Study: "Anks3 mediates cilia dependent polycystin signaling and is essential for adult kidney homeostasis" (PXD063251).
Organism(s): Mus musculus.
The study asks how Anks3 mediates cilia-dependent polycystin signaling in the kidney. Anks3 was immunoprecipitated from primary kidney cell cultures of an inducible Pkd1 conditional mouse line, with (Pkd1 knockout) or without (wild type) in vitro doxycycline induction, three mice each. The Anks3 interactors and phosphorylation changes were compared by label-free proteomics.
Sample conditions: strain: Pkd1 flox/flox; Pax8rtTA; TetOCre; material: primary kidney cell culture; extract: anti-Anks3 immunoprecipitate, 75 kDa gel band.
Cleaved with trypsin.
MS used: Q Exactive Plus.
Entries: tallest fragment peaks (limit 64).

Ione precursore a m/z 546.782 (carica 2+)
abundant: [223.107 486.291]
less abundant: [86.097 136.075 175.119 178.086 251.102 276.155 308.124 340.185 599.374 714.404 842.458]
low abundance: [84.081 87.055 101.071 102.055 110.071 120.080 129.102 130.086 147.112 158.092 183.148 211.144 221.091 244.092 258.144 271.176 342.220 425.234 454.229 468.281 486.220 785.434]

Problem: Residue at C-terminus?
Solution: K, that is, lysine.

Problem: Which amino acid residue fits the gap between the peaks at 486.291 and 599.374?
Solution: The match is leucine or isoleucine (L/I): gap 113.083, residue mass 113.084.

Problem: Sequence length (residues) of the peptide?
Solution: It contains 10 residues.

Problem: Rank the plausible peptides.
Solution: SYGADLPLEK - 99%

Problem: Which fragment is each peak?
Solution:
imm K-NH3 84.081
imm L/I 86.097
imm E 102.055
y1-H2O 129.102
y1-NH3 130.086
imm Y 136.075
y1 147.112
internal-LP-CO 183.148
internal-LP 211.144
internal-YG 221.091
a2 223.107
internal-GAD 244.092
b2 251.102
y2-H2O 258.144
y2 276.155
b3 308.124
internal-PLE 340.185
y4-H2O 468.281
y4 486.291
y5 599.374
y6 714.404
y7 785.434
y8 842.458

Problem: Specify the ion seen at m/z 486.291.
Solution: The signal at m/z 486.291 corresponds to y4, namely the last 4 residues (PLEK), charge 1+.

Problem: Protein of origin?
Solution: Peroxisomal acyl-coenzyme A oxidase 3 (Acox3, Q9EPL9), residues 64 to 73.